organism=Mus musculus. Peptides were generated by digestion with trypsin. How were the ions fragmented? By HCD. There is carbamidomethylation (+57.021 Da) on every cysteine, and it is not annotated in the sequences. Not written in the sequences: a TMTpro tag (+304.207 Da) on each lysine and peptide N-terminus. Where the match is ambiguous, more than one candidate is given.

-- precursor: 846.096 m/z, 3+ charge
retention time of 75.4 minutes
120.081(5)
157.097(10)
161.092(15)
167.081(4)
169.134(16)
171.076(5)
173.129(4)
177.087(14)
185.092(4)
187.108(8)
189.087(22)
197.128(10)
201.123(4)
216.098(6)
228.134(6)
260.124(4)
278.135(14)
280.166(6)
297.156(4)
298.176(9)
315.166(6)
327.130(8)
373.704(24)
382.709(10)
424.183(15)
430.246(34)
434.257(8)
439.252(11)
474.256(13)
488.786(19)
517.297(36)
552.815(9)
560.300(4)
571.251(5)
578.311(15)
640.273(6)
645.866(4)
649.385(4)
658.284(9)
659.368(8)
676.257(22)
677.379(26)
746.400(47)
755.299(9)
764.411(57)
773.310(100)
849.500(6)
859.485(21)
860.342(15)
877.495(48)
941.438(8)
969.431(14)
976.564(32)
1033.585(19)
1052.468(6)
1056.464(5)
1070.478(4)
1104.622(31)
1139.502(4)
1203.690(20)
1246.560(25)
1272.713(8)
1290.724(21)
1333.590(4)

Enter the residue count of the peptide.
It contains 24 residues.

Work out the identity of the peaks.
{"120.08": "F immonium", "157.10": "int VG", "161.09": "int TS-CO", "167.08": "int SP-H2O", "169.13": "int PV-CO", "171.08": "int TS-H2O", "173.13": "int SI-CO", "177.09": "y2+", "185.09": "int SP", "187.11": "int SV", "189.09": "int TS", "197.13": "int PV", "201.12": "int SI", "228.13": "int VGA", "260.12": "y3-H2O+", "278.14": "y3+", "280.17": "int PVT-H2O", "298.18": "int PVT", "315.17": "int GAVS", "327.13": "int PGGD", "424.18": "int PPGGD", "434.26": "b1+", "474.26": "y5+", "560.30": "b3-H2O+", "571.25": "int PPGGDF", "578.31": "b3+", "649.39": "a4+", "659.37": "b4-H2O+", "677.38": "b4+", "746.40": "b5-H2O+", "764.41": "b5+", "849.50": "a6+", "859.49": "b6-H2O+", "877.50": "b6+", "976.56": "b7+", "1033.59": "b8+", "1104.62": "b9+", "1203.69": "b10+", "1246.56": "y13+", "1272.71": "b11-H2O+", "1290.72": "b11+", "1333.59": "y14+"}

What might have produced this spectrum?
EGSVSIVGAVSPPGGDFSDPVTSA
Certainty: 0.99

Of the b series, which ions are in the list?
b1, b3, b4, b5, b6, b7, b8, b9, b10 and b11.

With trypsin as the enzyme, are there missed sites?
Zero.